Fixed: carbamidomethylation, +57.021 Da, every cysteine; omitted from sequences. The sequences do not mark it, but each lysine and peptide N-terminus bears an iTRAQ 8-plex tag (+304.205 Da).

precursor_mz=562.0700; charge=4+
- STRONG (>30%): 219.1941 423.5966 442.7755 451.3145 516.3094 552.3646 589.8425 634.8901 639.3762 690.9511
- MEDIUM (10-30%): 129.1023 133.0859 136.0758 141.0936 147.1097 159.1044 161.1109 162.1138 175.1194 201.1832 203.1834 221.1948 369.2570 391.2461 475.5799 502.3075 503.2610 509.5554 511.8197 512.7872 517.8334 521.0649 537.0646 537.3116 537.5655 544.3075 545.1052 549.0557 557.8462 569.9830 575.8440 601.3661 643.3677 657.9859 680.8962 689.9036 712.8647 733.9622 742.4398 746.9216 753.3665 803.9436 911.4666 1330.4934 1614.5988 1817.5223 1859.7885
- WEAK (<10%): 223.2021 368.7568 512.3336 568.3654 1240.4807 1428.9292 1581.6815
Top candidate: KM[Oxidation]FFVTNNSTK
P(correct): 0.99
Explained intensity: 31%
Precursor neutral mass: 2244.251 Da
Annotation:
m/z 369.2570: b1²⁺
m/z 442.7755: b2²⁺
m/z 451.3145: y1
m/z 516.3094: b3²⁺
m/z 552.3646: y2
m/z 589.8425: b4²⁺
m/z 680.8962: b6-H2O²⁺
m/z 689.9036: b6²⁺
m/z 746.9216: b7²⁺
m/z 803.9436: b8²⁺

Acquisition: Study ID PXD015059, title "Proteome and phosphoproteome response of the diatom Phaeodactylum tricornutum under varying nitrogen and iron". Sample species: Phaeodactylum tricornutum. Recorded for this sample: material: cells; fraction: fraction 2. The experiment used LTQ Orbitrap Velos as its mass spectrometer.